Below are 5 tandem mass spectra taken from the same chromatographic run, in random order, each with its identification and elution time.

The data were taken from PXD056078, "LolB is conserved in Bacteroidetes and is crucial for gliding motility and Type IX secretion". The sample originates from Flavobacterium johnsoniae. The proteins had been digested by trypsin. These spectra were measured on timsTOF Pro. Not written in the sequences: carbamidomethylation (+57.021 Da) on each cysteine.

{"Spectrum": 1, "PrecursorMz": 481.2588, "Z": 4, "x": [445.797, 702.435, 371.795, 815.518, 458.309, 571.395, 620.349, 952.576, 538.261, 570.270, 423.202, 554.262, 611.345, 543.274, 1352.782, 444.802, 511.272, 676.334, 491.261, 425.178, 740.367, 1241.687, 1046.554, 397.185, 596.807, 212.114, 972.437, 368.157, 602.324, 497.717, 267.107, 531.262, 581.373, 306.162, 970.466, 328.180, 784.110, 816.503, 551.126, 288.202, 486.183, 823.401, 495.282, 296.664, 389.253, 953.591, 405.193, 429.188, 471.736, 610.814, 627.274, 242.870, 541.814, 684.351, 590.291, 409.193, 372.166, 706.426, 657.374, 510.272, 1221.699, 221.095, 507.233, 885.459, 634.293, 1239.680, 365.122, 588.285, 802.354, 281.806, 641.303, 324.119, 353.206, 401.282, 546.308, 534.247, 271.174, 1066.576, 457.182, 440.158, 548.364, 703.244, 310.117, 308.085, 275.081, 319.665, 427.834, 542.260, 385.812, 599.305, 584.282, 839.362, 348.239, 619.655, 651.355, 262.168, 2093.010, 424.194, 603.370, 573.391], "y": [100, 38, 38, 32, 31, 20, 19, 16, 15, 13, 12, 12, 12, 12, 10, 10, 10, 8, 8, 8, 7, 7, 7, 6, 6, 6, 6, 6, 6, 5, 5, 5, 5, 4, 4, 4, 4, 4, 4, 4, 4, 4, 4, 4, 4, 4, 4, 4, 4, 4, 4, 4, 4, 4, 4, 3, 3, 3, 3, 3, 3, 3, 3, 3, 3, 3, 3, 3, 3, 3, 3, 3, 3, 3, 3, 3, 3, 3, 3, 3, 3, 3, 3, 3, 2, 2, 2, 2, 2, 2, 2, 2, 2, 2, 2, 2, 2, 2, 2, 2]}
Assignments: y2 +LR (288.202), y3 +I (401.282), y4 +G (458.309), y5 +L (571.395), y6 +M (702.435), y7 +L (815.518), y8 +H (952.576), y11 +GTE (1239.680), y11^2 (620.349), y12 +I (1352.782), b4 (423.202), b5 +F (570.270), b7 +IG (740.367), b9 +TE (970.466), b10^2 +H (554.262), b11^2 +L (610.814), b12^2 +M (676.334), y2-NH3 (271.174), y11-H2O (1221.699), y11-H2O^2 (611.345), b4-H2O (405.193), b8-H2O (823.401), GHD internal (310.117), TEH internal (368.157), GTEH internal (425.178), GHDF internal (457.182)
Interpretation: LGHDFIGTEHLMLGILR (0.90)
Recorded at 47.3 min

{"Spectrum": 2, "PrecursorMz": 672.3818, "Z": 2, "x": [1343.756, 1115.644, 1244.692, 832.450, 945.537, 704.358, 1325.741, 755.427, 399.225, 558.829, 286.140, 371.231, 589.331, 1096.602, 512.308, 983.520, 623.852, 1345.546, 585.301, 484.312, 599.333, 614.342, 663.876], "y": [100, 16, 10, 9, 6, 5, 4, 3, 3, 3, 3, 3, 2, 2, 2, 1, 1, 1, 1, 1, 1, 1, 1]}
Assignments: y5 (589.331), y6 +D (704.358), y7 +K (832.450), y8 +I (945.537), y10 +GL (1115.644), y11 +E (1244.692), b3 +VEG (286.140), b4 +L (399.225), b5 +I (512.308), b7 +KD (755.427), b9 +NN (983.520), b10 +L (1096.602), b11^2 +T (599.333), a4 (371.231), a5 (484.312), precursor (1343.756)
Interpretation: VEGLIKDNNLTK (0.99)
Recorded at 22.9 min

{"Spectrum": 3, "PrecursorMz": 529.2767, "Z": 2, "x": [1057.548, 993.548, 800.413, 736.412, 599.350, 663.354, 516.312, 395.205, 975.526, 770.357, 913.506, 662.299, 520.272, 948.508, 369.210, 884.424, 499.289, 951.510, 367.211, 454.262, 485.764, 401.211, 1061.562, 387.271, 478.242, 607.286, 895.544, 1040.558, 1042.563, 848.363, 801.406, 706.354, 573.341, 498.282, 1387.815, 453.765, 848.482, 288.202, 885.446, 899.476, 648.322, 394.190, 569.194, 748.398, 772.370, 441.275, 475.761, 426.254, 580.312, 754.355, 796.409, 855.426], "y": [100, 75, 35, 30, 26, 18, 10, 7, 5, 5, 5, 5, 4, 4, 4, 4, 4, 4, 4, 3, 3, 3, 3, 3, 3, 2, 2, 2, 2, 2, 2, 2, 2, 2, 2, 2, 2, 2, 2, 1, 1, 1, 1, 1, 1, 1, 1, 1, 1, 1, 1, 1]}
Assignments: y2 +IR (288.202), y3 +V (387.271), y4 +E (516.312), y5 +M[+15.9949] (663.354), y6 +H (800.413), y7 +I (913.506), y8^2 +G (485.764), b4 (395.205), b7 +M[+15.9949]EV (770.357), y4-NH3 (499.289), y6-CH4SO (736.412), y8-CH4SO^2 (453.765), b5-CH4SO (478.242), b6-CH4SO (607.286), b7-CH4SO (706.354), a4 (367.211), precursor-H2O^2 (520.272), precursor (1057.548)
Interpretation: SGIHM[+15.9949]EVIR (0.99)
Recorded at 14.8 min

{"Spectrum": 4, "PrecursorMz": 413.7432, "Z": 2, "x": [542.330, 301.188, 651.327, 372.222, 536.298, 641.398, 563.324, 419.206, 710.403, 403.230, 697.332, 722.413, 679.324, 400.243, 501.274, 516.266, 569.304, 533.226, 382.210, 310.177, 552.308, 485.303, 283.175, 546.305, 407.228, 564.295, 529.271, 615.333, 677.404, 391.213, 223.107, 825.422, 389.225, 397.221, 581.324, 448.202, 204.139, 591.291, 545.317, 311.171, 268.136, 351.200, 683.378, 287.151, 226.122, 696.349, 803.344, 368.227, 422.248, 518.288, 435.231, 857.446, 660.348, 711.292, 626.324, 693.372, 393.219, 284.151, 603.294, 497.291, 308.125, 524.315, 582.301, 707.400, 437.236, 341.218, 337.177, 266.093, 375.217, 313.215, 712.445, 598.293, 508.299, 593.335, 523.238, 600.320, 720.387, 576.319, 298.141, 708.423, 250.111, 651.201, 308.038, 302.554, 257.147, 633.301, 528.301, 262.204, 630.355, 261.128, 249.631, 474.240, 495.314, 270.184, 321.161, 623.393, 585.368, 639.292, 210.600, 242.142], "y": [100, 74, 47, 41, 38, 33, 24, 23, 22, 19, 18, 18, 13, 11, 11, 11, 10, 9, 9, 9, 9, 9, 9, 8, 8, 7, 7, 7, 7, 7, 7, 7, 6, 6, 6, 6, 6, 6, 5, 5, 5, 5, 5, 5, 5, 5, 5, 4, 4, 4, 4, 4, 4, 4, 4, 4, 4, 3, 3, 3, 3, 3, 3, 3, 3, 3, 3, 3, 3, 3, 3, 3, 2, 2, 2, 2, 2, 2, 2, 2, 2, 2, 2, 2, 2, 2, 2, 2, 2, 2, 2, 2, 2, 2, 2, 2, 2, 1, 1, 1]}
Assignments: y3 +PGK (301.188), y4 +A (372.222), y5 +I (485.303), y6 +G (542.330), y7 +V (641.398), y8 +A (712.445), y3-H2O (283.175), AVGI internal (341.218)
Interpretation: NAVGIAPGK (0.99)
Recorded at 15.8 min

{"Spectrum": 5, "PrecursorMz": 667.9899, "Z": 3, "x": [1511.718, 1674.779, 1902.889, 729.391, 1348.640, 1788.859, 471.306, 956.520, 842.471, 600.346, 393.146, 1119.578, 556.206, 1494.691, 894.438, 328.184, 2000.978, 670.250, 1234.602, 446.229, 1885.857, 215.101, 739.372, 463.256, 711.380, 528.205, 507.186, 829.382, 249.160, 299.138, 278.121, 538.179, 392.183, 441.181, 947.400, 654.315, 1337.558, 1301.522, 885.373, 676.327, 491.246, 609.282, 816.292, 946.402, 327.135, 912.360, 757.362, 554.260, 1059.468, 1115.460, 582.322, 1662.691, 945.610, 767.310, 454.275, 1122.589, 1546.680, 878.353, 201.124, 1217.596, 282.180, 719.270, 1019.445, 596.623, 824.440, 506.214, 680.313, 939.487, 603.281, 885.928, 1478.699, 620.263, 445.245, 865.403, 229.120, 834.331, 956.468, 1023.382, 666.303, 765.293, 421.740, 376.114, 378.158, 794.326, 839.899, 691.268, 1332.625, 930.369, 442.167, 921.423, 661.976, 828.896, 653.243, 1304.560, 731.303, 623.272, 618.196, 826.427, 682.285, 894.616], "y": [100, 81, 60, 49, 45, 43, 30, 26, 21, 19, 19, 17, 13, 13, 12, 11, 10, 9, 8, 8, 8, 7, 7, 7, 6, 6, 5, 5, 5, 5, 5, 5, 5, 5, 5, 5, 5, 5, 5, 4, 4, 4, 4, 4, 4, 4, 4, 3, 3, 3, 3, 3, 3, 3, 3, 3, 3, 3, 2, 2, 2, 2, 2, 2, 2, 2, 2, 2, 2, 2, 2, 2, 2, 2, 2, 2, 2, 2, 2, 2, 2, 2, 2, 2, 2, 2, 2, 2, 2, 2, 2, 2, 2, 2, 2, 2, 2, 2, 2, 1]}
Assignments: y4 (471.306), y5 +E (600.346), y6 +E (729.391), y7 +I (842.471), y7^2 (421.740), y8 +N (956.520), y9 +Y (1119.578), y10 +D (1234.602), y11 +N (1348.640), y12 +Y (1511.718), y13 +Y (1674.779), y14^2 +L (894.438), y14^3 (596.623), y15 +D (1902.889), b2 +VD (215.101), b3 +L (328.184), b4 +Y (491.246), b5 +Y (654.315), y4-NH3 (454.275), y6-H2O (711.380), y8-NH3 (939.487), y10-NH3 (1217.596), y10-NH3^2 (609.282), y11-NH3^2 (666.303), y12-NH3 (1494.691), y13-H2O^2 (828.896), y13-NH3^2 (829.382), y14-NH3^2 (885.928), y15-NH3 (1885.857), a4 (463.256), precursor-H2O^3 (661.976), DL-CO internal (201.124), DL internal (229.120), YY-CO internal (299.138), YY internal (327.135), DLY internal (392.183), NDYN internal (507.186), LYYN internal (554.260), YYND internal (556.206)
Interpretation: VDLYYNDYNIEEPAKR (0.99)
Recorded at 33.0 min